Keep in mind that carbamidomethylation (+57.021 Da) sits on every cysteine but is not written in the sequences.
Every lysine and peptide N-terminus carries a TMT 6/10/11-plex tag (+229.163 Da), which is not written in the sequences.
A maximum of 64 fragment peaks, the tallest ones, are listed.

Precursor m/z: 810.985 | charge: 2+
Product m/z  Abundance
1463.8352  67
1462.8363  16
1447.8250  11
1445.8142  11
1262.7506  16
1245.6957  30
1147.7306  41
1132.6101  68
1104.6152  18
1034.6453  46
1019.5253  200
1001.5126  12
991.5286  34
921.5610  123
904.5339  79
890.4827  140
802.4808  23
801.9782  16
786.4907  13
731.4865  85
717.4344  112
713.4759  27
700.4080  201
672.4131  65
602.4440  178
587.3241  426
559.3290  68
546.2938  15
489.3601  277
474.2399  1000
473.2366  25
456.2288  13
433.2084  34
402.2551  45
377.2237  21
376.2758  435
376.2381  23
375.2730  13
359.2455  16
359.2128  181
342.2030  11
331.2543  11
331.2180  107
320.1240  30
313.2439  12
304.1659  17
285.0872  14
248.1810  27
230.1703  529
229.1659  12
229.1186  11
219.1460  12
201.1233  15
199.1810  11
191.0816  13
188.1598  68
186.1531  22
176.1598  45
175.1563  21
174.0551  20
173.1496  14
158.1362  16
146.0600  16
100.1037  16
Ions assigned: {"y1 +K": 376.28, "y2 +L": 489.36, "y3 +I": 602.44, "y4 +E": 731.49, "y5 +W[Trp->Kynurenin]": 921.56, "y6 +I": 1034.65, "y7 +L": 1147.73, "y8 +D": 1262.75, "b1 +E": 359.21, "b2 +D": 474.24, "b3 +L": 587.32, "b4 +I": 700.41, "b5 +W[Trp->Kynurenin]": 890.48, "b6 +E": 1019.53, "b7 +I": 1132.61, "b8 +L": 1245.70, "y1-NH3": 359.25, "y4-H2O": 713.48, "y5-NH3": 904.53, "b2-H2O": 456.23, "b6-H2O": 1001.51, "a1": 331.22, "a3": 559.33, "a4": 672.41, "a6": 991.53, "a7": 1104.62, "prec-H2O++": 801.98, "int(DL-CO)": 201.12, "int(DL)": 229.12, "int(IW[Trp->Kynurenin])": 304.17, "int(W[Trp->Kynurenin]E)": 320.12, "int(DLI)": 342.20, "int(IW[Trp->Kynurenin]E)": 433.21, "int(LIW[Trp->Kynurenin]E)": 546.29, "cleaved tag": 230.17, "prec-H2O++ isotope": 802.48}
Suggested sequence: EDLIW[Trp->Kynurenin]EILK (90%)
Chemical formula: C70[13C]8H127N13[15N]2O21; Monoisotopic mass: 1619.9540 Da; Intensity explained: 87%; Bond coverage: 8 of 8; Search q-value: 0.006; From protein: Serotransferrin (Tf, Q921I1); Taxon: Mus musculus

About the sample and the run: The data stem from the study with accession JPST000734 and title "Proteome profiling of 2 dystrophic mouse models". Sample origin: Mus musculus. Sample details: strain: C57BL/6 background; material: tibialis anterior muscle; health: mixed: healthy and Duchenne muscular dystrophy models; multiplexed genotypes: wild type, mdx, mdx52 (3 mice each); fraction: IEF fraction 23. Peptides were generated by digestion with trypsin. Acquired on Q Exactive with HCD.